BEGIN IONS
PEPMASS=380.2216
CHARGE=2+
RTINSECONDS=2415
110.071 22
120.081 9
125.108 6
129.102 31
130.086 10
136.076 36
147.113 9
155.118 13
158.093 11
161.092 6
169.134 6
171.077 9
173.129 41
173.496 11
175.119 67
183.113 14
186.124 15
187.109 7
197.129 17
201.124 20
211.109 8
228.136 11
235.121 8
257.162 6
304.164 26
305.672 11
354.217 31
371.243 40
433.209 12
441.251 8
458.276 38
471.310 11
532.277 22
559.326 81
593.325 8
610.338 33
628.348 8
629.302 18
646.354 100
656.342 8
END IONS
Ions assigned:
- 158.093: y1-NH3
- 169.134: internal PV-CO
- 173.129: a2
- 175.119: y1
- 183.113: b2-H2O
- 197.129: internal PV
- 201.124: b2
- 257.162: y2-NH3
- 354.217: y3-NH3
- 371.243: y3
- 441.251: y4-NH3
- 458.276: y4
- 559.326: y5
- 628.348: y6-H2O
- 646.354: y6
Best match: LSTSPVR - secure, 99%
Modified residues: none
Molecular formula: C32H58N10O11
Calculated mass: 758.4287 Da
Explained intensity: 58%
Bonds covered: 5 of 6
Source protein: Band 4.1-like protein 3 (EPB41L3, Q9Y2J2)
Location: 759-765
Species: Homo sapiens
Neutral mass: 758.429 Da
Order taken from the database: P5-V6

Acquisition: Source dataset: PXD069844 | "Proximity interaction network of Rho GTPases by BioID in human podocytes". In terms of species, the sample is from Homo sapiens. Conditions of this sample: material: immortalized podocytes, streptavidin pulldown; treatment: BioID bait Rac1; genotype: wild type. Digestion protease: trypsin. Run on Orbitrap Fusion.